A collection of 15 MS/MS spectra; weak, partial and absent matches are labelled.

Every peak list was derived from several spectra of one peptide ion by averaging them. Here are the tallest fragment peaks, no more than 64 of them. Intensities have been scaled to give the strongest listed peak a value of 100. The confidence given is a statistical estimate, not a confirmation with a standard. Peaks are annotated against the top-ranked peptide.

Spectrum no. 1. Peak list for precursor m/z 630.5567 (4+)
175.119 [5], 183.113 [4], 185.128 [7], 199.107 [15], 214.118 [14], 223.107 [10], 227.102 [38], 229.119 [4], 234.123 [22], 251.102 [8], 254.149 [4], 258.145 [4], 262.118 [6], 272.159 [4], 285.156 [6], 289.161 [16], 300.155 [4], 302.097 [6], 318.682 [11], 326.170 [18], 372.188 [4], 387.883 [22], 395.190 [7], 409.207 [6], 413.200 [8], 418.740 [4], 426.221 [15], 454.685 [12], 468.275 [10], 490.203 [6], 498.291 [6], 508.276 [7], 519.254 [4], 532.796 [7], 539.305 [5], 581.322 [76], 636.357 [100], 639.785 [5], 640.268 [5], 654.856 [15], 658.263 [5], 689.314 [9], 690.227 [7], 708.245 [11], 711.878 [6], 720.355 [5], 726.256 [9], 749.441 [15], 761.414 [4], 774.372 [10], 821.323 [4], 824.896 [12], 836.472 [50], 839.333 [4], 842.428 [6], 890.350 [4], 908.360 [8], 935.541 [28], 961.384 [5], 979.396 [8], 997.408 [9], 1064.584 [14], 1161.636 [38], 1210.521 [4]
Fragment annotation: 175.119 is y1 +R, 289.161 is y3 +GG, 426.221 is y4 +H, 539.305 is y5 +L, 636.357 is y6 +P, 318.682 is y6++, 749.441 is y7 +L, 836.472 is y8 +S, 418.740 is y8++, 935.541 is y9 +V, 468.275 is y9++, 1064.584 is y10 +E, 532.796 is y10++, 1161.636 is y11 +P, 581.322 is y11++, 387.883 is y11+++, 654.856 is y12++ +F, 508.276 is y14+++ +VN(deam), 251.102 is b2 +YS, 726.256 is b7, 839.333 is b8 +L, 997.408 is b10 +SA, 708.245 is b7-H2O, 821.323 is b8-H2O, 908.360 is b9-H2O, 979.396 is b10-H2O, 223.107 is a2, 199.107 is int PE-CO, 227.102 is int PE, 229.119 is int EV, 254.149 is int LSA-H2O, 258.145 is int SAV, 272.159 is int LSA, 326.170 is int PEV, 413.200 is int PEVS
Best hit: YSDN(deam)GSTLSAVN(deam)FPEVSLPLHGGR
Assignment confidence: 99%
Chemical formula: C110H167N29O39
Species: Escherichia coli
Order not shown by the fragments: Y1-S2, D3-T7, S9-A10, V11-N12

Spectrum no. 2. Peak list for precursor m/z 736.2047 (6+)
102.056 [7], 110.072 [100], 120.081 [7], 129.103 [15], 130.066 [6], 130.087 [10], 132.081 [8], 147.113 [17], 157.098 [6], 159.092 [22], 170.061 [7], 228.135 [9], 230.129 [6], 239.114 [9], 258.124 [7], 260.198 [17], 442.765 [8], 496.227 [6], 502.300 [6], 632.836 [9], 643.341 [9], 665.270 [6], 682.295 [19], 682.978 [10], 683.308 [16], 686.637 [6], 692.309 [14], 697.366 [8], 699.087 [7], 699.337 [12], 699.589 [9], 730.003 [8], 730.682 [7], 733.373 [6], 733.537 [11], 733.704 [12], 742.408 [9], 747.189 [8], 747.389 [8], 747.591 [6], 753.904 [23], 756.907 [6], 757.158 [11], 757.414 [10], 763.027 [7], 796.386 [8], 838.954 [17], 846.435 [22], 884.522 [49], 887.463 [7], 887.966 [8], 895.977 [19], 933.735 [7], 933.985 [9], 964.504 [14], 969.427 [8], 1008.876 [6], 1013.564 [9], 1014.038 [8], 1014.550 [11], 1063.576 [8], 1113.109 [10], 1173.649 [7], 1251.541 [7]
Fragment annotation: 147.113 is y1 +K, 260.198 is y2 +L, 884.522 is y7, 442.765 is y7++, 1013.564 is y8 +E, 632.836 is y10++ +NH, 753.904 is y12++ +IE, 838.954 is y14++ +GI, 895.977 is y15++ +N, 964.504 is y16++ +H, 643.341 is y16+++, 1014.038 is y17++ +V, 1063.576 is y18++ +V, 1113.109 is y19++ +V, 742.408 is y19+++, 1008.876 is y26+++, 258.124 is b2 +WA, 496.227 is b4 +TH, 682.295 is b6 +GE, 1251.541 is b12, 969.427 is b18++, 692.309 is b19+++ +H, 730.003 is b20+++ +I, 763.027 is b21+++ +V, 129.103 is y1-H2O, 130.087 is y1-NH3, 887.463 is y15-NH3++, 230.129 is a2, 733.373 is prec-NH3^6, 239.114 is int TH, 102.056 is immonium E, 110.072 is immonium H, 159.092 is immonium W, 683.308 is b6 13C, 733.537 is prec-NH3^6 13C, 733.704 is prec-NH3^6 13C2, 887.966 is y15-NH3++ 13C, 1014.550 is y17++ 13C
Best hit: WATHGEPSEANAHPHVSEHIVVVHNGIIENHEPLREELK
Assignment confidence: 99%
Chemical formula: C194H295N59O60
Order not shown by the fragments: W1-A2, T3-H4, G5-E6, P7-A12, P14-E18, G26-I27, I28-E29, N30-H31, P33-E37

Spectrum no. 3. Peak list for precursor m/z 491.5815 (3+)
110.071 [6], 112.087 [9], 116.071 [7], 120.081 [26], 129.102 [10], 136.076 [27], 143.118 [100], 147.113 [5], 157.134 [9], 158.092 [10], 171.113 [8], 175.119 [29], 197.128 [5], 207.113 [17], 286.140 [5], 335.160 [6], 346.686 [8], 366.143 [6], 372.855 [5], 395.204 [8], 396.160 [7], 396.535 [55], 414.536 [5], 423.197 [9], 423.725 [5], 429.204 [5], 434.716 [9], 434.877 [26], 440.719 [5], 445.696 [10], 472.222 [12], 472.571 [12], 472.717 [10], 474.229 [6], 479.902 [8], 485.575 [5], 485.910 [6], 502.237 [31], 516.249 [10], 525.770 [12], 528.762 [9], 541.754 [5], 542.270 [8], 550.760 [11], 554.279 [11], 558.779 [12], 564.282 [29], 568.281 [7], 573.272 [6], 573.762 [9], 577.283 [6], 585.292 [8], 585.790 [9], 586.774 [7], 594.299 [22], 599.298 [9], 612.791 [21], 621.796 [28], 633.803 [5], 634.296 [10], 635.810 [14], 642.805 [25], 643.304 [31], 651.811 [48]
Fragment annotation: 396.160 is y7++, 445.696 is y8++ +V, 502.237 is y9++ +L, 558.779 is y10++ +I, 594.299 is y11++ +A, 396.535 is y11+++, 651.811 is y12++ +D, 434.877 is y12+++, 472.571 is y13+++ +L, 171.113 is b2 +GL, 286.140 is b3 +D, 585.790 is y11-NH3++, 642.805 is y12-H2O++, 643.304 is y12-NH3++, 143.118 is a2, 485.575 is prec-H2O+++, 197.128 is int VP, 112.087 is immonium R-NH3, 120.081 is immonium F, 136.076 is immonium Y, 485.910 is prec-H2O+++ 13C
Best hit: GLDAILVPGGFGYR plus a potassium ion in place of a proton (+37.956 Da), site not determined
Assignment confidence: 90%
Species: Escherichia coli

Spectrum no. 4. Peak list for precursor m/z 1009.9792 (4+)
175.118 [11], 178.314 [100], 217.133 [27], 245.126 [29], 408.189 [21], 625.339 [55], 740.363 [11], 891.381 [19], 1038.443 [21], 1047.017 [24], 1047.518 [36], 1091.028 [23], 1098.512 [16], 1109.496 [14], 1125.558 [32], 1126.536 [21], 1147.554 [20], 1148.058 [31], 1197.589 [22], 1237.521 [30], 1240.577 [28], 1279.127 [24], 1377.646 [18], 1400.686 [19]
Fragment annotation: 175.118 is y1 +R, 625.339 is y5, 740.363 is y6 +N(deam), 1125.558 is y10, 1240.577 is y11 +N(deam), 1377.646 is y12 +H, 1047.017 is y19++, 1147.554 is y21++ +NS, 1400.686 is y25++, 1038.443 is b11, 1237.521 is b13 +AQ, 891.381 is b10-H2O, 217.133 is int PF-CO, 245.126 is int PF, 408.189 is int PFY, 1047.518 is y19++ 13C, 1148.058 is y21++ 13C
Best hit: YPTAGSSSASEAQPFYVNSPYGITLAHN(deam)GNLTN(deam)AHELR
Assignment confidence: 80%
Alternative assignments: YPTAGSSSASEAQPFYVNSPYGITLAHNGN(deam)LTN(deam)AHELR (prob. 5%); other (prob. 15%)
Same sequence; the site is what is uncertain.
Species: Escherichia coli

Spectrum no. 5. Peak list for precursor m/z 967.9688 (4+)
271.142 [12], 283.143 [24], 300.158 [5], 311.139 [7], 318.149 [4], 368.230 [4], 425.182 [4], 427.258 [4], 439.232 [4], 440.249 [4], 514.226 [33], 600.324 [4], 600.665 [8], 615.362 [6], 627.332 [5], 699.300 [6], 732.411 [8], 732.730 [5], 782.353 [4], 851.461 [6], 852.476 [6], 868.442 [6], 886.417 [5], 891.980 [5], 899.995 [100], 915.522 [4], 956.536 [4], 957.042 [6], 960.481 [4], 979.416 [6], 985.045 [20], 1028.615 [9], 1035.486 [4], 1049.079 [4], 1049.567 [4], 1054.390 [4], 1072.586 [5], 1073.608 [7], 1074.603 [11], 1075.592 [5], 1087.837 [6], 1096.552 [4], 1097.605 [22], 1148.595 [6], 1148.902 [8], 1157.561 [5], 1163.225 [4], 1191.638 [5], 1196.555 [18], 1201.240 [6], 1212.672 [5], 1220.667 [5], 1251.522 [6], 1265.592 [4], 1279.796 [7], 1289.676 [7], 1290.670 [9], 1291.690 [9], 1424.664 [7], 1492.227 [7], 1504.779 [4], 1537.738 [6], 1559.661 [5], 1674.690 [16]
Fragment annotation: 615.362 is y11++, 851.461 is y15++, 899.995 is y16++ +P, 600.324 is y16+++, 956.536 is y17++ +I, 985.045 is y18++ +G, 1049.567 is y19++ +Q(deam), 1492.227 is y28++, 1148.902 is y33+++, 311.139 is b2 +YF, 425.182 is b3 +N, 886.417 is b8, 1559.661 is b15, 1674.690 is b16 +D, 979.416 is b19++ +PQ(deam)G, 1212.672 is y11-NH3, 283.143 is a2, 300.158 is int Q(deam)GI, 439.232 is int IPNN, 600.665 is y16+++ 13C, 957.042 is y17++ 13C
Best hit: YFNPVGAHPSGDMGEDPQ(deam)GIPNNLMPYIAQVAVGRR
Assignment confidence: 80%
Alternative assignments: YFN(deam)PVGAHPSGDMGEDPQGIPNNLMPYIAQVAVGRR (prob. 10%)
Same sequence; the site is what is uncertain.
Species: Escherichia coli

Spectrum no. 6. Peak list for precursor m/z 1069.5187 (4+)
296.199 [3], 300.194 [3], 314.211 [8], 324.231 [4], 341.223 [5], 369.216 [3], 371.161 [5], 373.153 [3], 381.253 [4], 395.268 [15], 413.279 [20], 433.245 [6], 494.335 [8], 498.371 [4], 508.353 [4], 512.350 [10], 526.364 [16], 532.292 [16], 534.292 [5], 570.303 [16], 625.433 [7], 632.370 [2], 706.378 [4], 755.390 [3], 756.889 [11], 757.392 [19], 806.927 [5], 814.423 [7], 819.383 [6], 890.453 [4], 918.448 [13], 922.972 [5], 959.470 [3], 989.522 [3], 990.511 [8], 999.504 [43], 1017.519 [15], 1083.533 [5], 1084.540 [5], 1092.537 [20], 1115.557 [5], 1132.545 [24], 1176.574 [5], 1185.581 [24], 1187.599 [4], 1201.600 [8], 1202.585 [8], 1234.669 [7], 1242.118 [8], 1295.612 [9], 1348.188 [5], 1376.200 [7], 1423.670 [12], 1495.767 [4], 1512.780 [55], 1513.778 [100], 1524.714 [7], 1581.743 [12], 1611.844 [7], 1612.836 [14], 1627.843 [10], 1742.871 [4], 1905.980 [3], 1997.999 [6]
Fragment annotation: 433.245 is y4, 570.303 is y5 +H, 1234.669 is y10, 1627.843 is y14, 814.423 is y14++, 1742.871 is y15 +N(deam), 1997.999 is y18 +PGT, 999.504 is y18++, 1092.537 is y20++ +GE, 1185.581 is y21++ +W, 1242.118 is y22++ +I, 819.383 is b7, 918.448 is b8 +V, 1017.519 is b9 +V, 1132.545 is b10 +D, 1295.612 is b11 +Y, 1083.533 is y20-H2O++, 1176.574 is y21-H2O++, 890.453 is a8, 989.522 is a9, 324.231 is int PII, 369.216 is int TGPI, 371.161 is int PGTN(deam), 373.153 is int WGE, 381.253 is int GPII
Best hit: YVDRNGNVVDYQ(deam)TGPIIWGEPGTN(deam)GQHAFYQLIHQGTK
Assignment confidence: 90%
Chemical formula: C192H280N52O60
Species: Escherichia coli
Order not shown by the fragments: Y1-N7, Q12-I16, G19-E20, P21-T23, G25-A28, F29-I33, Q35-K38

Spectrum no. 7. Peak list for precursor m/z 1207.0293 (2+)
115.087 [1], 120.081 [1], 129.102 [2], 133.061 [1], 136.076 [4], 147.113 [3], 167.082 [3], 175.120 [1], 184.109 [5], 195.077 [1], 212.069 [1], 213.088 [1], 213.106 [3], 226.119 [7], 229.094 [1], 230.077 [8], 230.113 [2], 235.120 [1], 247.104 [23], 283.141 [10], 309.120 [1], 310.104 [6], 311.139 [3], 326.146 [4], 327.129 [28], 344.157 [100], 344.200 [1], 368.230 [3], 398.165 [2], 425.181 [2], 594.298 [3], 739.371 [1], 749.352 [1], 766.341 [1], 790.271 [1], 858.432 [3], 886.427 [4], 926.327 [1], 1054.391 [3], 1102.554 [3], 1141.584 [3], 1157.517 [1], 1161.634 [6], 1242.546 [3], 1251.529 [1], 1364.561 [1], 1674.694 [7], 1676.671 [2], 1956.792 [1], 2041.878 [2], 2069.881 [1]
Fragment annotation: 133.061 is y1 +N, 247.104 is y2 +N, 344.157 is y3 +P, 739.371 is y7, 311.139 is b2 +YF, 425.181 is b3 +N, 749.352 is b7, 886.427 is b8 +H, 1242.546 is b12, 1674.694 is b16, 1956.792 is b19 +PQG, 2069.881 is b20 +I, 229.094 is y2-H2O, 230.077 is y2-NH3, 326.146 is y3-H2O, 327.129 is y3-NH3, 283.141 is a2, 858.432 is a8, 2041.878 is a20, 213.088 is int DP, 226.119 is int PQ, 235.120 is int HP, 398.165 is int DPQG, 120.081 is immonium F, 136.076 is immonium Y
Best hit: YFNPVGAHPSGDMGEDPQGIPNN
Assignment confidence: 90%
Chemical formula: C104H149N29O36S
Species: Escherichia coli
Order not shown by the fragments: Y1-F2, P4-A7, P9-D12, M13-D16, P17-G19

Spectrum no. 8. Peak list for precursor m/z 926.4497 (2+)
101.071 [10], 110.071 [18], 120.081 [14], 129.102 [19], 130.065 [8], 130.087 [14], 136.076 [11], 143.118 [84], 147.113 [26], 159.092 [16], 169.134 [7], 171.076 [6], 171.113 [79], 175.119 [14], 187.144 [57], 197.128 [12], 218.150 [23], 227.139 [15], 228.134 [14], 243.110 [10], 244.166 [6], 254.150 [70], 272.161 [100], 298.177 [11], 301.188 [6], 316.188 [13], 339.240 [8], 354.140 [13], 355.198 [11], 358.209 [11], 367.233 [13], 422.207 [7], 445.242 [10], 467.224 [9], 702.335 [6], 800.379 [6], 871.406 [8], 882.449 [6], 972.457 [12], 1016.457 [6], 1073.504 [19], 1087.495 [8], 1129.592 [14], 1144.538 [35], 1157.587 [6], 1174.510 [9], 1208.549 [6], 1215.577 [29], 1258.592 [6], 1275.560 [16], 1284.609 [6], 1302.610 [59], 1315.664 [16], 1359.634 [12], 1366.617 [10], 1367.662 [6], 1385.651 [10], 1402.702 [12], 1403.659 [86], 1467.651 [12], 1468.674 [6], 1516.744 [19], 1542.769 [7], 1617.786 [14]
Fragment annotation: 1208.549 is y11, 1366.617 is y13 +SA, 1467.651 is y14 +T, 171.113 is b2 +GI, 272.161 is b3 +T, 467.224 is y5-CH4SO, 800.379 is y7-CH4SO, 871.406 is y8-CH4SO, 972.457 is y9-CH4SO, 1073.504 is y10-CH4SO, 1144.538 is y11-CH4SO, 1215.577 is y12-CH4SO, 1302.610 is y13-CH4SO, 1403.659 is y14-CH4SO, 1516.744 is y15-CH4SO, 1617.786 is y16-CH4SO, 254.150 is b3-H2O, 367.233 is b4-H2O, 143.118 is a2, 244.166 is a3, 298.177 is int TIT-H2O, 316.188 is int TIT, 120.081 is immonium F, 159.092 is immonium W, 1468.674 is y14 13C
Best hit: GITITSAATTAFWSGM(ox)AK plus a sodium ion in place of a proton (+21.982 Da), site not determined
Assignment confidence: 85%
Alternative assignments: other (prob. 15%)
Species: Escherichia coli

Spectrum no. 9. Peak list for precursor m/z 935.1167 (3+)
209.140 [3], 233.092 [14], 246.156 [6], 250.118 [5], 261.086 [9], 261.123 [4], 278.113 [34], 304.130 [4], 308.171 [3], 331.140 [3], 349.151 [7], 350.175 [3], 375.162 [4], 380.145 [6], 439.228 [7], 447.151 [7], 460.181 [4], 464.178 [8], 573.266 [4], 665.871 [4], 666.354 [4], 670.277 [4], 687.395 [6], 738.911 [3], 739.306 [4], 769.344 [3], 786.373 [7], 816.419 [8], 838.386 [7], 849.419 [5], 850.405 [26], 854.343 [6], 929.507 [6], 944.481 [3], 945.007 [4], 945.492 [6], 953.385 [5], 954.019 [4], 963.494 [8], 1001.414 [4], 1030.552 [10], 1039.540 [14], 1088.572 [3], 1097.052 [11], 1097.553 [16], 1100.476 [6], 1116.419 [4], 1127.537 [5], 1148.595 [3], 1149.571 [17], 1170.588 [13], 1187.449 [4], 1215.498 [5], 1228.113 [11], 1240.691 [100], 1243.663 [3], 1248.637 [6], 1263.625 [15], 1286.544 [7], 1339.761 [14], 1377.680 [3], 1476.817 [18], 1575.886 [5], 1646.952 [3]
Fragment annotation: 246.156 is y2 +AR, 816.419 is y7, 929.507 is y8 +L, 1030.552 is y9 +T, 1240.691 is y11 +PL, 1339.761 is y12 +V, 1476.817 is y13 +H, 738.911 is y13++, 1575.886 is y14 +V, 1039.540 is y19++, 1097.052 is y20++ +D, 1170.588 is y21++ +F, 1263.625 is y23++ +AD, 278.113 is b2 +YN, 349.151 is b3 +A, 464.178 is b4 +D, 945.007 is y17-NH3++, 261.086 is b2-NH3, 331.140 is b3-H2O, 447.151 is b4-NH3, 250.118 is a2, 308.171 is int AVH, 1097.553 is y20++ 13C
Best hit: YNADFDGDQMAVHVPLTLEAQLEAR
Assignment confidence: 99%
Chemical formula: C122H187N33O41S
Species: Escherichia coli
Order not shown by the fragments: Y1-N2, G7-A11, P15-L16, E19-E23, A24-R25

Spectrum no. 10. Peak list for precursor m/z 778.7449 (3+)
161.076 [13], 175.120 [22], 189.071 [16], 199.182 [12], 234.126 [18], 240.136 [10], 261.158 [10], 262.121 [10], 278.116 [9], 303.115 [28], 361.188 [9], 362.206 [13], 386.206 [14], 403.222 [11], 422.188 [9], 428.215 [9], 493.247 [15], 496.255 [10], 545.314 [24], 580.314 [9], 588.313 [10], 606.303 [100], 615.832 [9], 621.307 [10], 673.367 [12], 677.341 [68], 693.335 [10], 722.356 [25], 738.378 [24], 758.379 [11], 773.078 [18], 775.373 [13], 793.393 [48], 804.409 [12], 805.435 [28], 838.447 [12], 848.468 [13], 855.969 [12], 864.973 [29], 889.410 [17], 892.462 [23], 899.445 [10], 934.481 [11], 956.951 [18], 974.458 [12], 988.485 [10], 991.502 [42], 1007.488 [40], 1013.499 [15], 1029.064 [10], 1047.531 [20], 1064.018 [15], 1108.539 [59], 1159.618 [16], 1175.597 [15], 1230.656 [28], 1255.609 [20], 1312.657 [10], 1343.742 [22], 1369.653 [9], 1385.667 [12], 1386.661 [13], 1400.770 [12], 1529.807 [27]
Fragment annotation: 175.120 is y1 +R, 606.303 is y5, 677.341 is y6 +A, 805.435 is y7 +K, 403.222 is y7++, 934.481 is y8 +E, 991.502 is y9 +G, 496.255 is y9++, 588.313 is y11++ +AL, 1029.064 is y18++, 278.116 is b2 +YN, 1159.618 is b9, 580.314 is b9++, 1230.656 is b10 +A, 615.832 is b10++, 1343.742 is b11 +L, 1400.770 is b12 +G, 1529.807 is b13 +E, 864.973 is b15++ +KA, 855.969 is b15-H2O++, 773.078 is prec-NH3+++, 386.206 is int GEKA
Best hit: YNQLIRIEEALGEKAPYNGR
Assignment confidence: 90%
Chemical formula: C103H164N30O32
Species: Escherichia coli
Order not shown by the fragments: Y1-N2, Q3-E9, P16-G19

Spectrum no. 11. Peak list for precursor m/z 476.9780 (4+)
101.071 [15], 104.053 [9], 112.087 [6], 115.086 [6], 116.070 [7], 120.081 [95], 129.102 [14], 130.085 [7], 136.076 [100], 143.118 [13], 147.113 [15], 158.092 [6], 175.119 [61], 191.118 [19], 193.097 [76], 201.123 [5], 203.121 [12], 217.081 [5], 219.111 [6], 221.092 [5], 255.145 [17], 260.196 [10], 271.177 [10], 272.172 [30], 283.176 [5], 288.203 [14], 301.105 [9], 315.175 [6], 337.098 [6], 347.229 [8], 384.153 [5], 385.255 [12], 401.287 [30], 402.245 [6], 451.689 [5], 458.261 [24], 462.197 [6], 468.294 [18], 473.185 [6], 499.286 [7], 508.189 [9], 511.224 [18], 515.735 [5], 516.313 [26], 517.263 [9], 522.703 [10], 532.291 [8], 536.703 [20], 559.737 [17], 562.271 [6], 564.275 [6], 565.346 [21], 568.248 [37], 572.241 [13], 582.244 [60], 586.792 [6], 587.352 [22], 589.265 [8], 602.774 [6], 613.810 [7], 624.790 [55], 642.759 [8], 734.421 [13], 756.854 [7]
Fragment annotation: 175.119 is y1 +R, 288.203 is y2 +L, 401.287 is y3 +L, 516.313 is y4 +D, 587.352 is y5 +A, 734.421 is y6 +F, 221.092 is b2 +GY, 158.092 is y1-NH3, 271.177 is y2-NH3, 499.286 is y4-NH3, 193.097 is a2, 191.118 is int FA-CO, 201.123 is int VT, 219.111 is int FA, 112.087 is immonium R-NH3, 120.081 is immonium F, 136.076 is immonium Y
Best hit: GYGAGNDVTAAGVFADLLR + a potassium ion in place of a proton (+37.956 Da) (site open)
Assignment confidence: 90%
Species: Escherichia coli

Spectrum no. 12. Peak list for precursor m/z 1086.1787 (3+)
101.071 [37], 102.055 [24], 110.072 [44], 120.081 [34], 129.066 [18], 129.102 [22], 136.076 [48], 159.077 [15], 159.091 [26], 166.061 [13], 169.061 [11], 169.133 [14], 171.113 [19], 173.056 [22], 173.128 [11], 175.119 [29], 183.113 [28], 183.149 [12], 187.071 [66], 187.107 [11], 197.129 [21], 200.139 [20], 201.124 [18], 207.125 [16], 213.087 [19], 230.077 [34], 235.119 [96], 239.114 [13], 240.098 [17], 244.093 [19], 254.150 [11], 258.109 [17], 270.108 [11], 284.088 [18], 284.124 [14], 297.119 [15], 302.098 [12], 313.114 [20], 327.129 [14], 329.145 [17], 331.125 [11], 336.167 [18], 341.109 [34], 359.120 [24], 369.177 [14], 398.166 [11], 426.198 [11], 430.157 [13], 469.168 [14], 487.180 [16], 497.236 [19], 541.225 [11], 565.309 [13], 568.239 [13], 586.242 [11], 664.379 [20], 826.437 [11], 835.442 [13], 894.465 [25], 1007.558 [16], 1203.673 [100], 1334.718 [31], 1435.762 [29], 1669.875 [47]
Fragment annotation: 175.119 is y1 +R, 565.309 is y5, 664.379 is y6 +V, 894.465 is y8 +TE, 1007.558 is y9 +I, 1203.673 is y11 +PV, 1334.718 is y12 +M, 1435.762 is y13 +T, 1669.875 is y15 +PH, 835.442 is y15++, 173.056 is b2 +DG, 302.098 is b3 +E, 430.157 is b4 +Q, 826.437 is y15-H2O++, 284.088 is b3-H2O, 244.093 is int GGE, 336.167 is int PHT, 101.071 is immonium Q, 102.055 is immonium E, 110.072 is immonium H, 120.081 is immonium F, 159.091 is immonium W
Best hit: DGEQVAGGETVANW(cm)DPHTMPVITEVSGFVR
Assignment confidence: 90%
Chemical formula: C141H214N38O49S
Species: Escherichia coli
Order not shown by the fragments: D1-G2, V5-D15, P16-H17, P20-V21, T23-E24, S26-V29

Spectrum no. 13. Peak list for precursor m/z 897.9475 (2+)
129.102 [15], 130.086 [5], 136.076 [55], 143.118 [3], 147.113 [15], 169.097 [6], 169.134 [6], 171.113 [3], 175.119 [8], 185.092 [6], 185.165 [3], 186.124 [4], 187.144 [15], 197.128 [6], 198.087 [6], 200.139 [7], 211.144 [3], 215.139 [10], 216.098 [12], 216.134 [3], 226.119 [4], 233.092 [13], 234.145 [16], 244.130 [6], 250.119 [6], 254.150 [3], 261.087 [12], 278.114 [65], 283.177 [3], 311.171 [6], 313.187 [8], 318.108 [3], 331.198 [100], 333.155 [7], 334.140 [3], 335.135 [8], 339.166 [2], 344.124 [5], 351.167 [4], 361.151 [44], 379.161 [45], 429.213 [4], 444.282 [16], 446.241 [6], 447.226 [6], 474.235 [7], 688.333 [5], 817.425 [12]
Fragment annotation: 147.113 is y1 +K, 234.145 is y2 +S, 331.198 is y3 +P, 444.282 is y4 +I, 817.425 is y8, 278.114 is b2 +YN, 379.161 is b3 +T, 129.102 is y1-H2O, 130.086 is y1-NH3, 216.134 is y2-H2O, 313.187 is y3-H2O, 261.087 is b2-NH3, 361.151 is b3-H2O, 474.235 is b4-H2O, 688.333 is b7-NH3, 250.119 is a2, 351.167 is a3, 143.118 is int LG-CO, 171.113 is int LG, 185.092 is int PS, 187.144 is int TL-CO, 197.128 is int TL-H2O, 198.087 is int NT-H2O, 211.144 is int IP, 215.139 is int TL, 216.098 is int NT, 136.076 is immonium Y
Best hit: YNTLGGVC(cam)LNVGCIPSK
Assignment confidence: 90%
Chemical formula: C77H127N21O24S2
Species: Escherichia coli
Order not shown by the fragments: Y1-N2, L4-L9, N10-C13

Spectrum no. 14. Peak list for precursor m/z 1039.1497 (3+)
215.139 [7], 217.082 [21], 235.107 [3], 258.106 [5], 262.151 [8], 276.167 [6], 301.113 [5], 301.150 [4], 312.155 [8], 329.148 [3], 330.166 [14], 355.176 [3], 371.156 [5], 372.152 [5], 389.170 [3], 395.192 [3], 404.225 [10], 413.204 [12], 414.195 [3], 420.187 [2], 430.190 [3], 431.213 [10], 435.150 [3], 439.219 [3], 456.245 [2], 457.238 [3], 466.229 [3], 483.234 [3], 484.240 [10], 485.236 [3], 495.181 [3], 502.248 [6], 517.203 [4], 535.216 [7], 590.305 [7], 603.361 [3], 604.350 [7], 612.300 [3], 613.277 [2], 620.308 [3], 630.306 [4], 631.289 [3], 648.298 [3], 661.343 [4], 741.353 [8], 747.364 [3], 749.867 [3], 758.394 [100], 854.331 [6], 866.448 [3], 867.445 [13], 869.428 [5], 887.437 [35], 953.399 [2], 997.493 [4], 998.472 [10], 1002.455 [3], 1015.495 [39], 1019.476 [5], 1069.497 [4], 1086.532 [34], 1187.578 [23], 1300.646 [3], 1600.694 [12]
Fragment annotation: 235.107 is b2 +YA, 420.187 is b4 +GQ, 535.216 is b5 +D, 648.298 is b6 +I, 747.364 is b7 +V, 1019.476 is b10 +SNA, 435.150 is y4-H2O, 517.203 is b5-H2O, 1002.455 is b10-NH3, 620.308 is a6, 301.113 is int GQD, 301.150 is int VSN, 372.152 is int AGQD, 414.195 is int GQDI, 456.245 is int QDIV
Best hit: YAGQDIVSNASC(cam)TTN(deam)C(cam)LAPLAKVINDN(deam)FG
Assignment confidence: 20%
Alternative assignments: YAGQDIVSNASC(cam)TTNC(cam)LAPLAKVIN(deam)DN(deam)FG (prob. 20%); YAGQDIVSNASC(cam)TTN(deam)C(cam)LAPLAKVIN(deam)DNFG (prob. 15%); other (prob. 45%)
Same sequence; the site is what is uncertain.

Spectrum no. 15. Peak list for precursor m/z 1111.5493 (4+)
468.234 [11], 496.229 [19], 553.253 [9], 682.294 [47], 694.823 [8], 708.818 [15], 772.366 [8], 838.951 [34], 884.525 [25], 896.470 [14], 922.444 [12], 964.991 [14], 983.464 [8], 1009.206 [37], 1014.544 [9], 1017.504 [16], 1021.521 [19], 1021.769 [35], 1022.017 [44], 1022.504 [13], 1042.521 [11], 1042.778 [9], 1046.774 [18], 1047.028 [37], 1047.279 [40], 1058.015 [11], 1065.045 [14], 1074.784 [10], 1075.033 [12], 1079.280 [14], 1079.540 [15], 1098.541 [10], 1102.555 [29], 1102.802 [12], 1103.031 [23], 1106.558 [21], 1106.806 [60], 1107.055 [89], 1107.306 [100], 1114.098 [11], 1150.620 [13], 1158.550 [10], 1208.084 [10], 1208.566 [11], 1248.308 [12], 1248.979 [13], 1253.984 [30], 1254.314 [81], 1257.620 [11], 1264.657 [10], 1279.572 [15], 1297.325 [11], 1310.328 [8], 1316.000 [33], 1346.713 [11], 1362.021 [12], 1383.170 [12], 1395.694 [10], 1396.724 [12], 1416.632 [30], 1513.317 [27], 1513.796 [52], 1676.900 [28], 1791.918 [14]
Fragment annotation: 884.525 is y7, 1150.620 is y9 +HE, 1114.098 is y19++, 1396.724 is y24++, 1513.796 is y26++ +PH, 1022.017 is y36++++, 1047.279 is y37++++ +T, 1065.045 is y38++++ +A, 496.229 is b4, 553.253 is b5 +G, 682.294 is b6 +E, 1158.550 is b21++, 1208.084 is b22++ +V, 1257.620 is b23++ +V, 1098.541 is b30+++, 468.234 is a4, 1107.055 is prec-H2O++++, 1107.306 is prec-NH3++++, 1208.566 is b22++ 13C
Best hit: WATHGEPSEVN(deam)AHPHVSEHIVVVHN(deam)GIIEN(deam)HEPLREELK
Assignment confidence: 90%
Chemical formula: C196H296N56O63
Species: Escherichia coli
Order not shown by the fragments: P7-H13, P14-H15, V16-I20, H24-N30, H31-E32, P33-K39

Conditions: Organism(s): Escherichia coli. Fragmentation used: HCD.